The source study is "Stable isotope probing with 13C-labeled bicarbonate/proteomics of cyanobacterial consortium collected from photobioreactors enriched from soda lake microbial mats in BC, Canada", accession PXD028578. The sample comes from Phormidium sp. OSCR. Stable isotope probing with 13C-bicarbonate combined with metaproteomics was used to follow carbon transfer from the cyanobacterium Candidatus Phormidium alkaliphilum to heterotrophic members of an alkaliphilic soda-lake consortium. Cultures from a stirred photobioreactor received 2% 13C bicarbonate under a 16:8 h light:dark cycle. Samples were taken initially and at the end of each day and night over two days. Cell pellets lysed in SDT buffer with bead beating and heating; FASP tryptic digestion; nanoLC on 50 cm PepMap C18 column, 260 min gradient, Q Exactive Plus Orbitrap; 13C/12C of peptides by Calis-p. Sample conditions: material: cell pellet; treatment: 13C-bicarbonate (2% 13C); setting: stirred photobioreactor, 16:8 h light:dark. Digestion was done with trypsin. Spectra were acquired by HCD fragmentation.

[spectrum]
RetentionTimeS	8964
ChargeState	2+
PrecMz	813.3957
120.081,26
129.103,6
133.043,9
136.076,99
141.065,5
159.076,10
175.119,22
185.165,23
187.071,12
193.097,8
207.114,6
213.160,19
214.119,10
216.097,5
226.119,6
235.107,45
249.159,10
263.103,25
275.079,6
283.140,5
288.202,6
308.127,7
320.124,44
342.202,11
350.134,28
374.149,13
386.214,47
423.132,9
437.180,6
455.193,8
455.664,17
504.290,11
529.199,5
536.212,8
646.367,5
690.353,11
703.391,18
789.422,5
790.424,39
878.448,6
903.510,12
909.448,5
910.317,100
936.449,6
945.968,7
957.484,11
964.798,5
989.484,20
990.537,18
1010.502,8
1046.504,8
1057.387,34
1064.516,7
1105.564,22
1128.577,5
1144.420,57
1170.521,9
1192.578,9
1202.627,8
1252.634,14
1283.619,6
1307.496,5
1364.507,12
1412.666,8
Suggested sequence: VNC[+57.0215]FDSLSGGAMVLR
Probability: 99%
PTMs: carbamidomethylation on C3 | Elemental formula: C68H112N20O22S2 | Monoisotopic mass: 1624.7701 Da | Bond coverage: 10 of 14 | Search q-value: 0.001 | Observed mass: 1624.777 Da | Residues the ladder does not order: V1-N2, G10-V13
Peak identities:
120.081: immonium F
133.043: immonium C(cam)
175.119: y1
214.119: b2
288.202: y2
374.149: b3
423.132: C[+57.0215]FD internal
646.367: y6
703.391: y7
790.424: y8
903.510: y9
990.537: y10
1105.564: y11
1252.634: y12
1412.666: y13
Looks chimeric with: GEYLSASQLDALQQM[+15.9949]VADSNKR/3 at m/z 814.06, with b2 187.071, b3 350.134, y4 504.290, y6 690.353, y7 789.422, y8 936.449, y9 1064.516, y10 1192.578